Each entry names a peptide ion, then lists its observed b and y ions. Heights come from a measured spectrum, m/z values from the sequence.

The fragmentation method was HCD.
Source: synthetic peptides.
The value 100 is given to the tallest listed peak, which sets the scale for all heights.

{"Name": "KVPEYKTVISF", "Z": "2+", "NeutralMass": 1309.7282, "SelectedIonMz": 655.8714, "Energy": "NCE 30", "moz": [166.086,228.171,253.118,366.202,454.266,529.816,542.290,591.824,617.329,694.413,745.424,857.477,945.540,986.519,1058.625,1083.572,1182.641], "int": [15,48,46,6,2,2,100,4,4,6,2,13,6,6,6,77,4], "label": ["y1+","b2+","y2+","y3+","b4+","b9++","y9++","y10++","b5+","y6+","b6+","y7+","b8+","y8+","b9+","y9+","y10+"]}

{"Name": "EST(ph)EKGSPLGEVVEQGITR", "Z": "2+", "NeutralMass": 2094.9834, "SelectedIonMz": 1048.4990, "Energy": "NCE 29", "moz": [175.119,276.167,446.272,527.138,574.331,703.373,785.433,799.287,802.442,849.955,901.510,983.978,1009.424,1087.574,1200.658,1297.711,1384.743,1441.765,1569.859], "int": [8,9,8,3,18,23,63,13,16,59,21,4,3,37,5,100,18,66,4], "label": ["y1+","y2+","y4+","b4+","y5+","y6+","y15++","b7+","y7+","y16++","y8+","y18++","b9+","y10+","y11+","y12+","y13+","y14+","y15+"]}

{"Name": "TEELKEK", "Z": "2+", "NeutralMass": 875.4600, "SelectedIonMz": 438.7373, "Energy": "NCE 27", "moz": [147.113,231.098,276.155,323.692,360.140,388.213,404.250,473.224,517.334,646.377,730.362,775.420], "int": [17,52,8,2,11,10,12,2,24,100,6,23], "label": ["y1+","b2+","y2+","y5++","b3+","y6++","y3+","b4+","y4+","y5+","b6+","y6+"]}

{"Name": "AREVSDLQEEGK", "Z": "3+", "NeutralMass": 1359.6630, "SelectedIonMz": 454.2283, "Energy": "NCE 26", "moz": [147.113,204.134,272.148,295.643,329.661,333.177,352.185,357.188,386.203,456.257,462.219,543.289,590.278,658.315,703.362,771.400,818.389,899.458], "int": [4,13,4,5,7,7,6,6,7,17,35,12,38,100,10,20,6,2], "label": ["y1+","y2+","b5++","y5++","b6++","y3+","y6++","b3+","b7++","b4+","y4+","b5+","y5+","b6+","y6+","b7+","y7+","b8+"]}

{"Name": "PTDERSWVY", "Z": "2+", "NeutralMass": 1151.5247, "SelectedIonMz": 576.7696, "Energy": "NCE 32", "moz": [182.081,199.108,281.150,314.135,436.698,486.233,599.278,686.310,710.362,839.405,872.390,954.432,971.458,1055.479], "int": [61,15,13,6,56,8,8,18,8,52,77,73,30,100], "label": ["y1+","b2+","y2+","b3+","b7++","b8++","b5+","b6+","y5+","y6+","b7+","y7+","b8+","y8+"]}

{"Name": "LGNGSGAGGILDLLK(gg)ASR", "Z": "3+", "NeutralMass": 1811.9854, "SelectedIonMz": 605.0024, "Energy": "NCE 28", "moz": [171.113,175.119,262.151,285.156,288.167,333.188,342.177,344.709,401.251,429.209,458.764,486.231,515.306,571.848,575.326,600.359,614.289,628.870,664.388,671.311,688.410,692.899,736.415,764.926,776.428,784.395,801.494,821.947,850.458,897.479,916.521,1012.506,1029.605,1125.590,1142.689,1199.711,1238.674,1256.732,1327.769], "int": [19,13,27,14,8,56,7,17,20,5,15,1,22,4,100,6,4,25,12,14,72,43,32,40,1,24,30,23,58,5,67,33,42,8,4,5,2,9,1], "label": ["b2+","y1+","y2+","b3+","y4++","y3+","b4+","y5++","y6++","b5+","y7++","b6+","y8++","y9++","y4+","y10++","b8+","y11++","y12++","b9+","y5+","y13++","y14++","y15++","b16++","b10+","y6+","y16++","y17++","b11+","y7+","b12+","y8+","b13+","y9+","y10+","b14+","y11+","y12+"]}

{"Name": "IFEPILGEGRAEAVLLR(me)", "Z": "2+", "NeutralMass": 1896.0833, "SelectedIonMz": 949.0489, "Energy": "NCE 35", "moz": [189.135,261.160,302.219,390.202,487.255,499.809,564.330,585.408,592.841,600.339,649.383,714.451,741.901,754.451,785.488,818.973,892.507,1312.690,1383.727,1482.795,1595.879,1708.963], "int": [44,25,3,7,2,17,2,13,2,3,3,2,2,100,10,6,4,7,2,6,3,10], "label": ["y1+","b2+","y2+","b3+","b4+","y9++","y10++","y5+","y11++","b5+","y12++","y6+","b14++","y14++","y7+","y15++","y16++","b12+","b13+","b14+","b15+","b16+"]}

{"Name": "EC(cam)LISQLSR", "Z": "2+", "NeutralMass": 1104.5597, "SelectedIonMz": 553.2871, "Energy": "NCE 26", "moz": [175.119,262.151,290.081,352.208,375.235,403.165,408.751,488.766,503.294,516.249,590.326,703.410,816.494], "int": [3,10,20,1,9,16,3,3,12,3,100,47,38], "label": ["y1+","y2+","b2+","y6++","y3+","b3+","y7++","y8++","y4+","b4+","y5+","y6+","y7+"]}